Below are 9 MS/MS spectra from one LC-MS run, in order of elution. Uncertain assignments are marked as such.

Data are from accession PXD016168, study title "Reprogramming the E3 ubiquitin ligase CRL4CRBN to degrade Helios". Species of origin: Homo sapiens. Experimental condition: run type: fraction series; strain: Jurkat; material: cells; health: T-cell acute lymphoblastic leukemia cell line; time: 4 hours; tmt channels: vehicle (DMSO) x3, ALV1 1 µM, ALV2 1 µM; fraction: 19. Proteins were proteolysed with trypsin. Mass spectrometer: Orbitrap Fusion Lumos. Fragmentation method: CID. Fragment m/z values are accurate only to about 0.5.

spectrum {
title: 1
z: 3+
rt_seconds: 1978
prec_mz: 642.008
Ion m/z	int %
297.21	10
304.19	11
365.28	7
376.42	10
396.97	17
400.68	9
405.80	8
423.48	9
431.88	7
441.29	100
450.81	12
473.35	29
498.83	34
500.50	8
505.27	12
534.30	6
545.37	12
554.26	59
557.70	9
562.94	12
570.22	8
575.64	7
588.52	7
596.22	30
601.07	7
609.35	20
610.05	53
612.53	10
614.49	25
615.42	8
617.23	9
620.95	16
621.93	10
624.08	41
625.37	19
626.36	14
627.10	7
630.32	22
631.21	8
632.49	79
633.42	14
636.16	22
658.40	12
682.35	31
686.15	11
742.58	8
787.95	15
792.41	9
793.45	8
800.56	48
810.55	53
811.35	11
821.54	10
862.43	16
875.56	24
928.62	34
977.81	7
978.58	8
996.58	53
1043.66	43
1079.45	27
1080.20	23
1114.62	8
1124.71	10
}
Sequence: [TMT6plex]-LTTSPAQN[Deamidated]AQQLHER
How sure: 95%
Alternative assignments: none
Mods: a TMT 6/10/11-plex tag on the N-terminus and deamidation on N8 | Molecular formula: C78[13C]4H135N24[15N]O28
Assigned peaks:
  304.19 y2
  441.29 y3
  554.26 y4
  682.35 y5
  810.55 y6
  405.80 y6²⁺
  996.58 y8
  498.83 y8²⁺
  1124.71 y9
  562.94 y9²⁺
  431.88 y11³⁺
  545.37 b3
  632.49 b4
  365.28 b5²⁺
  800.56 b6
  928.62 b7
  1043.66 b8
  1114.62 b9
  686.15 b11²⁺
  742.58 b12²⁺
  875.56 b14²⁺
  978.58 y8-H2O
  614.49 b4-H2O
  636.16 prec-H2O³⁺
  615.42 b4-H2O isotope
  633.42 b4 isotope

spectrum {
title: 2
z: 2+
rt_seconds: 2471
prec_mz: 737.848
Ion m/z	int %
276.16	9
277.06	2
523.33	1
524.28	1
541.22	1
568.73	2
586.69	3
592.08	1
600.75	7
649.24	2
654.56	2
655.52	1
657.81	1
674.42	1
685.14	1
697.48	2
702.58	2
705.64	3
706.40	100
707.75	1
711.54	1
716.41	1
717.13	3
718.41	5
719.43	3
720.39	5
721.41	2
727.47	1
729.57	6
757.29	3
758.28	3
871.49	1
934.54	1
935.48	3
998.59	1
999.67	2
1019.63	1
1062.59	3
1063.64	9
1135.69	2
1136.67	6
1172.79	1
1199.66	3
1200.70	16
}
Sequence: [TMT6plex]-M[Oxidation]LLDSEQHPC[Carbamidomethyl]
How sure: 65%
Alternative assignments: none
Assigned peaks:
  276.16 y2
  541.22 y4
  757.29 y6
  718.41 b4
  934.54 b6
  1062.59 b7
  1199.66 b8

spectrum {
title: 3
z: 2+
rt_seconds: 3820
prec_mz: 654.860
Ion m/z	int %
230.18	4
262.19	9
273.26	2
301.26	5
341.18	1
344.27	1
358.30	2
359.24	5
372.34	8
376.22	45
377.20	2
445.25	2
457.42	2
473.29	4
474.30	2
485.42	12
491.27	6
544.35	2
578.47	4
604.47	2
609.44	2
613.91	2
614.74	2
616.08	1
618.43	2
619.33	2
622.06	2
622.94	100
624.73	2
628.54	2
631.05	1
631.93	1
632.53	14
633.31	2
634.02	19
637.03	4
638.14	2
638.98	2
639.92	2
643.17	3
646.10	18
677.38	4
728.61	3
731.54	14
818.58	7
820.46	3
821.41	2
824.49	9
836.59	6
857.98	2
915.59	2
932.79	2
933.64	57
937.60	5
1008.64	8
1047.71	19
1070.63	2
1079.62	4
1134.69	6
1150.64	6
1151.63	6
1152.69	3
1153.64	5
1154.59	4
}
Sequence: [TMT6plex]-AALFVSN[Deamidated]NSR
How sure: 95%
Alternative assignments: none
Mods: a TMT 6/10/11-plex tag on the N-terminus and deamidation on N7 | Molecular formula: C54[13C]4H94N15[15N]O18
Assigned peaks:
  262.19 y2
  376.22 y3
  491.27 y4
  578.47 y5
  677.38 y6
  824.49 y7
  937.60 y8
  1008.64 y9
  301.26 b1
  372.34 b2
  485.42 b3
  632.53 b4
  731.54 b5
  818.58 b6
  933.64 b7
  1047.71 b8
  1134.69 b9
  359.24 y3-NH3
  473.29 y4-H2O
  273.26 a1
  604.47 a4
  646.10 prec-H2O²⁺
  377.20 y3 isotope

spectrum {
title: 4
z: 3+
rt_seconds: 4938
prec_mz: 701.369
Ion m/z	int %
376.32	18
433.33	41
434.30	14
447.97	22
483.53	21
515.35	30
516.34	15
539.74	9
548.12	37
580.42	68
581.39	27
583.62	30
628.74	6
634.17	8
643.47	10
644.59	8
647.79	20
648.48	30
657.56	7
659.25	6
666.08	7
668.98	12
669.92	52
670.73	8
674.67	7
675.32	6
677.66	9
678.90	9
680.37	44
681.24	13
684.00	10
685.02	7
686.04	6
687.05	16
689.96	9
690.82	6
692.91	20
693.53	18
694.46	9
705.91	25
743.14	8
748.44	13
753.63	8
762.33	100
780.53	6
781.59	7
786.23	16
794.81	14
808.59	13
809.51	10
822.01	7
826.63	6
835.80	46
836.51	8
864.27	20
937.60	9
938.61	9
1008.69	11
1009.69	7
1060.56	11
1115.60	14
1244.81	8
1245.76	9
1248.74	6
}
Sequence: [TMT6plex]-AVDQHNAEAQ[Deamidated]DIFGK[TMT6plex]
How sure: 60%
Alternative assignments: [TMT6plex]-AVDQHN[Deamidated]AEAQDIFGK[TMT6plex] [25%]; [TMT6plex]-AVDQ[Deamidated]HNAEAQDIFGK[TMT6plex] [5%]
Assigned peaks for the leading candidate:
  376.32 y1
  433.33 y2
  580.42 y3
  693.53 y4
  808.59 y5
  937.60 y6
  1008.69 y7
  794.81 y12²⁺
  515.35 b3
  643.47 b4
  780.53 b5
  447.97 b6²⁺
  483.53 b7²⁺
  548.12 b8²⁺
  583.62 b9²⁺
  647.79 b10²⁺
  762.33 b12²⁺
  835.80 b13²⁺
  864.27 b14²⁺
  826.63 b13-H2O²⁺
  434.30 y2 isotope
  581.39 y3 isotope
  694.46 y4 isotope
  1009.69 y7 isotope

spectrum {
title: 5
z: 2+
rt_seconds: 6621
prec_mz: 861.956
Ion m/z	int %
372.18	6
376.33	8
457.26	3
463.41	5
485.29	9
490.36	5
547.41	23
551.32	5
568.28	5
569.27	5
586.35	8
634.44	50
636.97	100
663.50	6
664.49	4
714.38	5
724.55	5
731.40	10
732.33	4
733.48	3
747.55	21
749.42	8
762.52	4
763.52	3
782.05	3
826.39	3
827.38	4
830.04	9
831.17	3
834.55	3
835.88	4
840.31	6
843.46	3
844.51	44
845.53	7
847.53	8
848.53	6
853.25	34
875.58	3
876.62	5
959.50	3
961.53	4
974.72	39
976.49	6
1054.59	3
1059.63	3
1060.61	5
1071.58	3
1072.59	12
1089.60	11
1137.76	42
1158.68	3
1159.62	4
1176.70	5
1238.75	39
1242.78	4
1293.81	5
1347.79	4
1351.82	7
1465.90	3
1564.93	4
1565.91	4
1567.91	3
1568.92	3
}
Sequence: C[Carbamidomethyl]PNLTYLNLSGNK[TMT6plex]
How sure: 99%
Alternative assignments: none
Mods: carbamidomethylation on C1 and a TMT 6/10/11-plex tag on K13 | Molecular formula: C72[13C]4H124N19[15N]O23S
Assigned peaks:
  376.33 y1
  490.36 y2
  547.41 y3
  634.44 y4
  747.55 y5
  974.72 y7
  1137.76 y8
  1238.75 y9
  1351.82 y10
  1465.90 y11
  782.05 y12²⁺
  372.18 b3
  485.29 b4
  586.35 b5
  749.42 b6
  976.49 b8
  1089.60 b9
  1176.70 b10
  1347.79 b12
  843.46 y6-H2O
  568.28 b5-H2O
  731.40 b6-H2O
  959.50 b8-NH3
  1071.58 b9-H2O
  1072.59 b9-NH3
  1158.68 b10-H2O
  1159.62 b10-NH3
  457.26 a4
  834.55 a7
  844.51 b7-H2O or y6-NH3
  853.25 prec-H2O²⁺

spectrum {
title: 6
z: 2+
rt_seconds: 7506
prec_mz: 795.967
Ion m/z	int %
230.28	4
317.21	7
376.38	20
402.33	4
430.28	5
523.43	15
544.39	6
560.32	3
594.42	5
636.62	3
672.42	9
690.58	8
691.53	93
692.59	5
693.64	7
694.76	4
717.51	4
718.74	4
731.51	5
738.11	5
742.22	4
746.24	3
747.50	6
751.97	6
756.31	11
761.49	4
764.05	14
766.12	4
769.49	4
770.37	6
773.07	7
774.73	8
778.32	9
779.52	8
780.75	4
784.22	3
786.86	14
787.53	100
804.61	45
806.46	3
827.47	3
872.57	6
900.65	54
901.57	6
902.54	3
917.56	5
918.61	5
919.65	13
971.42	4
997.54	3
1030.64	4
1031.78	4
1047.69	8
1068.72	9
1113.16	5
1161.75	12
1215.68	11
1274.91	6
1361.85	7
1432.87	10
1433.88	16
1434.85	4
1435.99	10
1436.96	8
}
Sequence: [TMT6plex]-SLNQDIPAFK[TMT6plex]
How sure: 99%
Alternative assignments: none
Mods: a TMT 6/10/11-plex tag on the N-terminus and a TMT 6/10/11-plex tag on K10 | Molecular formula: C67[13C]8H121N15[15N]2O20
Assigned peaks:
  376.38 y1
  523.43 y2
  594.42 y3
  691.53 y4
  804.61 y5
  919.65 y6
  1047.69 y7
  1161.75 y8
  1274.91 y9
  317.21 b1
  430.28 b2
  544.39 b3
  672.42 b4
  900.65 b6
  997.54 b7
  1068.72 b8
  1215.68 b9
  1030.64 y7-NH3
  769.49 b5-H2O
  402.33 a2
  872.57 a6
  786.86 prec-H2O²⁺
  692.59 y4 isotope

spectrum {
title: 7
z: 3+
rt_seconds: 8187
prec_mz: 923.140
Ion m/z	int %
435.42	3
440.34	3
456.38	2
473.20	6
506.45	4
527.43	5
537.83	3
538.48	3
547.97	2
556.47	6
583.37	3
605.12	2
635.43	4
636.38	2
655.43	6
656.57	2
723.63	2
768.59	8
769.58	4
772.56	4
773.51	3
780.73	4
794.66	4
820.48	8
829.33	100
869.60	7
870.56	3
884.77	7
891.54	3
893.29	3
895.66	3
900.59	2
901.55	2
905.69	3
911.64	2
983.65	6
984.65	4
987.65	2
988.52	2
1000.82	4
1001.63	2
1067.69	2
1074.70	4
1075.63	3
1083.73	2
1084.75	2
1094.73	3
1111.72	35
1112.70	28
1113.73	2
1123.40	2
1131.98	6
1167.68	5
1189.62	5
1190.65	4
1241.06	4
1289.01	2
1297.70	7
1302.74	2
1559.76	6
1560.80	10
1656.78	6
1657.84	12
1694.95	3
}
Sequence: [TMT6plex]-PLSQLTNQPPC[Carbamidomethyl]LDSSQHEAFIR
How sure: 99%
Alternative assignments: none
Mods: a TMT 6/10/11-plex tag on the N-terminus and carbamidomethylation on C11 | Molecular formula: C117[13C]4H192N33[15N]O38S
Assigned peaks:
  435.42 y3
  506.45 y4
  635.43 y5
  772.56 y6
  900.59 y7
  987.65 y8
  1074.70 y9
  537.83 y9²⁺
  1189.62 y10
  1302.74 y11
  1559.76 y13
  1656.78 y14
  829.33 y14²⁺
  440.34 b2
  527.43 b3
  655.43 b4
  768.59 b5
  869.60 b6
  983.65 b7
  1111.72 b8
  1094.73 b8-NH3
  1560.80 b12-H2O
  636.38 y5 isotope
  656.57 b4 isotope
  769.58 b5 isotope
  870.56 b6 isotope
  984.65 b7 isotope
  988.52 y8 isotope
  1075.63 y9 isotope
  1112.70 b8 isotope

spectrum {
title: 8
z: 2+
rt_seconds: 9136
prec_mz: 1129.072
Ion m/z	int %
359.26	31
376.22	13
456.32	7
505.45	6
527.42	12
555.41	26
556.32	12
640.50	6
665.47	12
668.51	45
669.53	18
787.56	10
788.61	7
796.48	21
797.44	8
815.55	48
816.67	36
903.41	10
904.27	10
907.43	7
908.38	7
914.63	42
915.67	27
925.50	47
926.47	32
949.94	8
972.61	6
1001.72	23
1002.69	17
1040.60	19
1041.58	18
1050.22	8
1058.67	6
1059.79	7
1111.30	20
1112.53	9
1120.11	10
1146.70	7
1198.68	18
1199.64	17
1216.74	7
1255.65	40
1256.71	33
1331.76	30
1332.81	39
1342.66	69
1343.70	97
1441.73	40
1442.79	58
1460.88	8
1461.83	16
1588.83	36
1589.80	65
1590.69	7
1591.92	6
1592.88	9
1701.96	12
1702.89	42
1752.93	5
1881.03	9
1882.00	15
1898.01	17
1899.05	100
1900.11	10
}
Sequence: [TMT6plex]-EPVLFVSGSADEMC[Carbamidomethyl]EK[TMT6plex] with an M+1 precursor
How sure: 99%
Alternative assignments: none
Mods: a TMT 6/10/11-plex tag on the N-terminus, carbamidomethylation on C14 and a TMT 6/10/11-plex tag on K16 | Molecular formula: C92[13C]8H160N20[15N]2O32S2
Assigned peaks:
  376.22 y1
  505.45 y2
  665.47 y3
  796.48 y4
  925.50 y5
  1040.60 y6
  1198.68 y8
  1255.65 y9
  1342.66 y10
  1441.73 y11
  1588.83 y12
  1701.96 y13
  1898.01 y15
  949.94 y15²⁺
  359.26 b1
  456.32 b2
  555.41 b3
  668.51 b4
  815.55 b5
  914.63 b6
  1001.72 b7
  1058.67 b8
  1216.74 b10
  1331.76 b11
  1460.88 b12
  1881.03 b15
  907.43 y5-H2O
  1442.79 b12-H2O
  527.42 a3
  640.50 a4
  787.56 a5
  556.32 b3 isotope
  669.53 b4 isotope
  797.44 y4 isotope
  915.67 b6 isotope
  926.47 y5 isotope
  1002.69 b7 isotope
  1199.64 y8 isotope
  1256.71 y9 isotope

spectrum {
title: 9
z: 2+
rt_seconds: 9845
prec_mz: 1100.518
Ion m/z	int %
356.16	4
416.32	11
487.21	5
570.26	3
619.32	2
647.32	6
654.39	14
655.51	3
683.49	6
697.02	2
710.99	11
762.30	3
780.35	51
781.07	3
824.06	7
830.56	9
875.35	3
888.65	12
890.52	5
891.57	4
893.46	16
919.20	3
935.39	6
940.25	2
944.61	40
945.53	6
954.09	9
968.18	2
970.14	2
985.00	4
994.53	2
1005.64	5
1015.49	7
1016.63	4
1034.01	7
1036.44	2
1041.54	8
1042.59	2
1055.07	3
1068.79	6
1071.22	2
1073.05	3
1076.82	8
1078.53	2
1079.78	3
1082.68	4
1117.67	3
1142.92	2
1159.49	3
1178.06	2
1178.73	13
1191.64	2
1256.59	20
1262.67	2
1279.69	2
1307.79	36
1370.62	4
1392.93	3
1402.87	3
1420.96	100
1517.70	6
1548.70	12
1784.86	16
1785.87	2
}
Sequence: [TMT6plex]-SVPGIFNPHEIPEEMC[Carbamidomethyl]D
How sure: 99%
Alternative assignments: none
Mods: a TMT 6/10/11-plex tag on the N-terminus and carbamidomethylation on C16 | Molecular formula: C93[13C]4H147N22[15N]O31S2
Assigned peaks:
  780.35 y6
  893.46 y7
  1159.49 y9
  1256.59 y10
  1370.62 y11
  1517.70 y12
  1784.86 y15
  416.32 b2
  683.49 b5
  830.56 b6
  944.61 b7
  1041.54 b8
  1178.73 b9
  1307.79 b10
  654.39 b10²⁺
  1420.96 b11
  710.99 b11²⁺
  824.06 b13²⁺
  888.65 b14²⁺
  954.09 b15²⁺
  762.30 y6-H2O
  875.35 y7-H2O
  1402.87 b11-H2O
  1279.69 a10
  1392.93 a11
  945.53 b7 isotope
  1042.59 b8 isotope
  1785.87 y15 isotope